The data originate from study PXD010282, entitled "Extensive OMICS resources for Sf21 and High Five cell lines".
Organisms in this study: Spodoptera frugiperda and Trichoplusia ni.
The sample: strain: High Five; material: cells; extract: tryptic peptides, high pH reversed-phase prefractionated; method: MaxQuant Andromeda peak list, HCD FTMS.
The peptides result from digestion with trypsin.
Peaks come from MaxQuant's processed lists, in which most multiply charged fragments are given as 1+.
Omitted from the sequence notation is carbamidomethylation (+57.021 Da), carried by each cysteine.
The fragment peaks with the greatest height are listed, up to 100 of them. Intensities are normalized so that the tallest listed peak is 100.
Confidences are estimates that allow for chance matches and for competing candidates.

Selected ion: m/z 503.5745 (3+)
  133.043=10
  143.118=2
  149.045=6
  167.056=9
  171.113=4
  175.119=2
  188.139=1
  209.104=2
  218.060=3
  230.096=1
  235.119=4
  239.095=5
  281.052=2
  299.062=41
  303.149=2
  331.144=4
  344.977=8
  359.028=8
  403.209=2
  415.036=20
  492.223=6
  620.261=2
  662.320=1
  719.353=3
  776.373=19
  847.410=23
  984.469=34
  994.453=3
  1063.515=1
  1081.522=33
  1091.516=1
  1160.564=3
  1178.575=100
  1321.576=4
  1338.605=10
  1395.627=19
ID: LGCPPHAGGGIGMER, firm, 99%
PTMs: only the fixed ones | Monoisotopic mass: 1507.7024 Da | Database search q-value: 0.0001 | Measured neutral mass: 1507.702 Da | Residues the ladder does not order: G9-I11, G12-E14
Fragment ions: 175.119 y1, 492.223 y4, 719.353 y7, 776.373 y8, 847.410 y9, 984.469 y10, 1081.522 y11, 1178.575 y12, 1338.605 y13, 1395.627 y14, 171.113 b2, 331.144 b3, 1063.515 y11-H2O, 1160.564 y12-H2O, 1321.576 y13-NH3, 143.118 a2, 303.149 a3, 209.104 int(HA), 218.060 int(GC), 235.119 int(PH), 403.209 int(PPHA), 133.043 immonium C(cam)